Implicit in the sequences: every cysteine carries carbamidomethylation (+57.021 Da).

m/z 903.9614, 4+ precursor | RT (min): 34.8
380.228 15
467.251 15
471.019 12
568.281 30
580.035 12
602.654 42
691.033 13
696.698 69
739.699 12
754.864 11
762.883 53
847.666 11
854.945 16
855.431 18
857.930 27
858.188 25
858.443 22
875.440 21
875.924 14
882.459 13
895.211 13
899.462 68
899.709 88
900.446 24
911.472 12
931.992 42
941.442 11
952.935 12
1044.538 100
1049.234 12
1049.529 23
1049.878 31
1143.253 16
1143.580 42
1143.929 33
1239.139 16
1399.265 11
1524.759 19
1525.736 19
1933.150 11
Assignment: SPPGKPQGPPPQGGNQPQGPPPPPGKPQGPPQQGGNR picked at isotope +1 (60%); alternatively something else (40%)
Observed mass: 3611.816 Da (M+1 peak)
Assigned peaks:
| m/z | ion |
|---|---|
| 380.228 | internal PPGK |
| 568.281 | y11 2+ |
| 602.654 | y18 3+ |
| 696.698 | y21 3+ |
| 762.883 | b16 2+ |
| 854.945 | y17 2+ |
| 875.440 | b18 2+ |
| 899.462 | precursor-NH3 4+ |
| 899.709 | precursor-NH3 4+ M+1 |
| 931.992 | y19 2+ |
| 1044.538 | y21 2+ |
| 1049.529 | b22 2+ |
| 1143.253 | y35 3+ |
| 1143.580 | y35 3+ M+1 |
| 1239.139 | b26 2+ |
| 1524.759 | b16 |

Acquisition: The sample material stems from Homo sapiens. The protein sample was treated with trypsin for digestion. Note that fragmentation was by HCD.